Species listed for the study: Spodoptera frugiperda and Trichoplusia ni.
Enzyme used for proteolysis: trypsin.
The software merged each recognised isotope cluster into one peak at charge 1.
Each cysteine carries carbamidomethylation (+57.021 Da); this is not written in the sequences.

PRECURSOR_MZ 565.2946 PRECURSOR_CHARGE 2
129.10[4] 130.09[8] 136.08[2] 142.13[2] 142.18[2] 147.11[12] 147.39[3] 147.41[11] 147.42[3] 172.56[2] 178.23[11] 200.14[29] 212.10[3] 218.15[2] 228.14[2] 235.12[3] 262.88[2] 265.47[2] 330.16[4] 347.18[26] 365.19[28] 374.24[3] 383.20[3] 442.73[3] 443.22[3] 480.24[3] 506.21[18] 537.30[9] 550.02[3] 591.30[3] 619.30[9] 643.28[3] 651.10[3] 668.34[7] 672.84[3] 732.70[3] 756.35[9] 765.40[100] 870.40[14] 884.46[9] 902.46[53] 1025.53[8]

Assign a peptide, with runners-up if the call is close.
1. NIHPMYNIK (0.99)

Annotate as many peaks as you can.
147.11 is y1, 374.24 is y3, 537.30 is y4, 668.34 is y5, 765.40 is y6, 383.20 is y6²⁺, 902.46 is y7, 228.14 is b2, 365.19 is b3, 756.35 is b6, 870.40 is b7, 129.10 is y1-H2O, 130.09 is y1-NH3, 443.22 is y7-NH3²⁺, 347.18 is b3-H2O, 200.14 is a2, 235.12 is HP internal, 506.21 is PMYN internal, 619.30 is PMYNI internal, 136.08 is imm. Y

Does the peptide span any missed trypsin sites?
Zero missed sites.

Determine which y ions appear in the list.
y1, y3, y4, y5, y6 and y7.

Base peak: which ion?
m/z 765.40 is due to y6, that is, the last 6 residues (PMYNIK), charge 1+.

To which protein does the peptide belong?
KRR1 small subunit processome component (LOC118269206, A0A2H1WNZ0, Spodoptera frugiperda), residues 194 to 202 (other genes whose proteins hold it: 1).